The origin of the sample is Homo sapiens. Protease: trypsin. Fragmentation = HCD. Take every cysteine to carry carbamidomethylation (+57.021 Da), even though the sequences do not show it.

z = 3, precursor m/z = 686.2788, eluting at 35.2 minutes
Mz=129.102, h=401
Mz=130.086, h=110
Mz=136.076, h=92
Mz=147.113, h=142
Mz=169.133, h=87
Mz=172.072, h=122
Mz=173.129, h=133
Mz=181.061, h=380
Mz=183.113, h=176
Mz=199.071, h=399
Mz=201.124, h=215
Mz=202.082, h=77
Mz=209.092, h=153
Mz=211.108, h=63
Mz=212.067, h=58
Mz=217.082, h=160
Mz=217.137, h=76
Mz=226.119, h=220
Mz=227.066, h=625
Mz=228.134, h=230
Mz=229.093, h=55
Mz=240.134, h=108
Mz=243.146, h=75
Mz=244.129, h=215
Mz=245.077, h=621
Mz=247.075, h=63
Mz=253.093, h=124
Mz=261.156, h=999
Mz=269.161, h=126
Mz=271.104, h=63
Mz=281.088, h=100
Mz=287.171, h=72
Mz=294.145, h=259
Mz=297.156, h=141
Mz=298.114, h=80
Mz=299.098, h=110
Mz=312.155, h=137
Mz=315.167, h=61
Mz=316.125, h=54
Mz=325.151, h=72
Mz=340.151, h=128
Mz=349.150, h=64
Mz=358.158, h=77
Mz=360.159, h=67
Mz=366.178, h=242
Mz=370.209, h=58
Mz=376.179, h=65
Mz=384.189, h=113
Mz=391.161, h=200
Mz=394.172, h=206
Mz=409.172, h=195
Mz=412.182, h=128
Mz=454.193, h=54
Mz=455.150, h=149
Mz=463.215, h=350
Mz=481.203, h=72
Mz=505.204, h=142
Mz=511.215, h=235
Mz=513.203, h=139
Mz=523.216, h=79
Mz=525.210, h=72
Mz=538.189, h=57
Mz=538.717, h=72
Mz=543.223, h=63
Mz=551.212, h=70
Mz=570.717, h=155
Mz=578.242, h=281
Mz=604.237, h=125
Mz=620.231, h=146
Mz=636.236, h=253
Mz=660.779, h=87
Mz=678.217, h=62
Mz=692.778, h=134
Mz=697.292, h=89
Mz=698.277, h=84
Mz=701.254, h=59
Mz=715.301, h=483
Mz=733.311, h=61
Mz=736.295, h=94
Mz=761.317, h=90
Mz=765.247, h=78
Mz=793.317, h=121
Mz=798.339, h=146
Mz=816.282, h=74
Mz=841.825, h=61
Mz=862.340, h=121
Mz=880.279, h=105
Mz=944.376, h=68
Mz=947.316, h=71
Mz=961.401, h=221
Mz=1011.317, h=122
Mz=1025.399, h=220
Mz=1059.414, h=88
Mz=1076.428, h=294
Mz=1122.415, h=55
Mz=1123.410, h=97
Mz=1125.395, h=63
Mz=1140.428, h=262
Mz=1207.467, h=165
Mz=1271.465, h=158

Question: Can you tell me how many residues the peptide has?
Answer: 18 residues.

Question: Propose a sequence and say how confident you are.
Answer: EDLNGGSLMDYM[Oxidation]HDSDNK 99%

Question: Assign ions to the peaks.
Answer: 147.113 y1 | 261.156 y2 | 376.179 y3 | 463.215 y4 | 578.242 y5 | 715.301 y6 | 862.340 y7 | 1025.399 y8 | 513.203 y8++ | 1140.428 y9 | 570.717 y9++ | 1271.465 y10 | 636.236 y10++ | 692.778 y11++ | 736.295 y12++ | 793.317 y14++ | 245.077 b2 | 358.158 b3 | 129.102 y1-H2O | 130.086 y1-NH3 | 243.146 y2-H2O | 244.129 y2-NH3 | 697.292 y6-H2O | 698.277 y6-NH3 | 349.150 y6-H2O++ | 798.339 y7-CH4SO | 961.401 y8-CH4SO | 481.203 y8-CH4SO++ | 1076.428 y9-CH4SO | 1122.415 y9-H2O | 538.717 y9-CH4SO++ | 1207.467 y10-CH4SO | 604.237 y10-CH4SO++ | 660.779 y11-CH4SO++ | 761.317 y14-CH4SO++ | 841.825 y15-NH3++ | 227.066 b2-H2O | 340.151 b3-H2O | 454.193 b4-H2O | 511.215 b5-H2O | 217.082 a2 | 172.072 internal NG | 173.129 internal SL-CO | 183.113 internal SL-H2O | 201.124 internal SL | 202.082 internal GGS | 228.134 internal LN | 229.093 internal NGG | 247.075 internal MD | 253.093 internal HD | 315.167 internal GGSL | 316.125 internal NGGS | 360.159 internal LMD | 455.150 internal HDSD | 136.076 Y immonium

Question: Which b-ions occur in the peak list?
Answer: b2 and b3.

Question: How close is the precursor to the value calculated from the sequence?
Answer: Using the theoretical m/z of 686.2789, one obtains an error of -0.2 ppm.

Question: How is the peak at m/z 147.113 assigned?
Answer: m/z 147.113 corresponds to y1, i.e. the last residue (K), charge 1+.